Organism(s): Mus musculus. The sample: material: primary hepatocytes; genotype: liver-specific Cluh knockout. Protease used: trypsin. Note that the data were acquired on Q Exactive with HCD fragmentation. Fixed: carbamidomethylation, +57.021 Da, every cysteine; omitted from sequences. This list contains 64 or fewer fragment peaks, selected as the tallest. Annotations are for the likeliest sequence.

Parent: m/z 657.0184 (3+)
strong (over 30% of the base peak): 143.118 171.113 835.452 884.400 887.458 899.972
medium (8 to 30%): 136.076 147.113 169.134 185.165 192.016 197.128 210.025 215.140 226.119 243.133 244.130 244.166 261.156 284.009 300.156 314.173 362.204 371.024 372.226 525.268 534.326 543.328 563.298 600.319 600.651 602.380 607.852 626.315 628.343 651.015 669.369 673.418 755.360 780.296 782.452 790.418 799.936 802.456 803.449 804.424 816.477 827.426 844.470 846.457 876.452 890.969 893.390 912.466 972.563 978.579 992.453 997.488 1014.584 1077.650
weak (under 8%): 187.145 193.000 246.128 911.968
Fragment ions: a2 = 143.118 | y15++ = 899.972 | y7 = 884.400 | b2 = 171.113 | y14++ = 835.452 | b8 = 844.470 | y1 = 147.113 | y8 = 997.488 | y6 = 755.360 | b10++ = 543.328 | b9 = 972.563 | imm Y = 136.076 | y5 = 626.315 | p-H2O+++ = 651.015 | y2 = 261.156 | y3 = 362.204 | y15+++ isotope = 600.651 | internal LEA = 314.173 | b10-H2O++ = 534.326 | y15-H2O++ = 890.969 | internal LE-CO = 215.140 | internal LE = 243.133 | b3 = 300.156 | y13++ = 799.936 | b14++ = 804.424 | y2-NH3 = 244.130 | y9++ = 563.298 | y15+++ = 600.319 | a8 = 816.477 | y4 = 525.268 | b11++ = 607.852 | b16++ = 911.968
Peptide: GLEAFRGLKLEETYTNK (confidence 99%)
Modifications: none | Explained intensity: 63% | Cleavages seen: 12 of 16 | Protein's organism: Mus musculus | Precursor neutral mass: 1968.033 Da